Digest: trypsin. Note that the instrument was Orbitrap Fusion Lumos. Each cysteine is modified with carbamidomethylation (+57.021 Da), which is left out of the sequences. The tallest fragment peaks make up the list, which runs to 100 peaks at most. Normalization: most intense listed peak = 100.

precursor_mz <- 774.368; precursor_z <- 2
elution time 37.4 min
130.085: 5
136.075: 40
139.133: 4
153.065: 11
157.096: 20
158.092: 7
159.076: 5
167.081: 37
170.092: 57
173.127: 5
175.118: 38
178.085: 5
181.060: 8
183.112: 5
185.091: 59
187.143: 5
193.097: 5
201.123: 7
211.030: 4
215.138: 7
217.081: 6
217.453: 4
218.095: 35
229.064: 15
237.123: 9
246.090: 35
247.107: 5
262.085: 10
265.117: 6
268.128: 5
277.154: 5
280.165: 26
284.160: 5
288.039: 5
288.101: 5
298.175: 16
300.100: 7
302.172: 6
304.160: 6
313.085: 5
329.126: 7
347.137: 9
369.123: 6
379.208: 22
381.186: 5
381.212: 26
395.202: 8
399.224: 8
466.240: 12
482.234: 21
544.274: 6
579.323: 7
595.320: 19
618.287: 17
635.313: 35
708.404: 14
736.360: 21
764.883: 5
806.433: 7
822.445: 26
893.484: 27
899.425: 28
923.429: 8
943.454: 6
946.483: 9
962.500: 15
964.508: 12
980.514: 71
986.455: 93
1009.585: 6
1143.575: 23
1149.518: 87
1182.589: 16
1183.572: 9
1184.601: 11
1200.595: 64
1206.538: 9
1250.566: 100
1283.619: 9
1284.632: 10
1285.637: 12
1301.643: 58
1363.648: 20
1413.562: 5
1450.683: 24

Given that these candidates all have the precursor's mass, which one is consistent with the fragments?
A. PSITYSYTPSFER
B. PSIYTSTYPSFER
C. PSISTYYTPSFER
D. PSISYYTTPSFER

Choice A, PSITYSYTPSFER. b and y ions that find a matching peak: 13 for A, 10 for B, 10 for C and 9 for D.

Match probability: 0.99
What each peak is: 1250.566 = y10, 986.455 = y8, 1149.518 = y9, 185.091 = b2, 136.075 = imm. Y, 175.118 = y1, 167.081 = b2-H2O, 635.313 = y5, 899.425 = y7, 381.212 = b4-H2O, 280.165 = b3-H2O, 1450.683 = y12, 736.360 = y6, 157.096 = a2, 1363.648 = y11, 618.287 = y5-NH3, 298.175 = b3, 237.123 = internal TY-CO, 399.224 = b4, 158.092 = y1-NH3, 215.138 = internal IT, 201.123 = internal SI, 302.172 = internal SIT, 265.117 = internal TY, 544.274 = b5-H2O, 304.160 = y2, 284.160 = internal SIT-H2O, 247.107 = internal TY-H2O, 173.127 = internal SI-CO, 187.143 = internal IT-CO, 183.112 = internal SI-H2O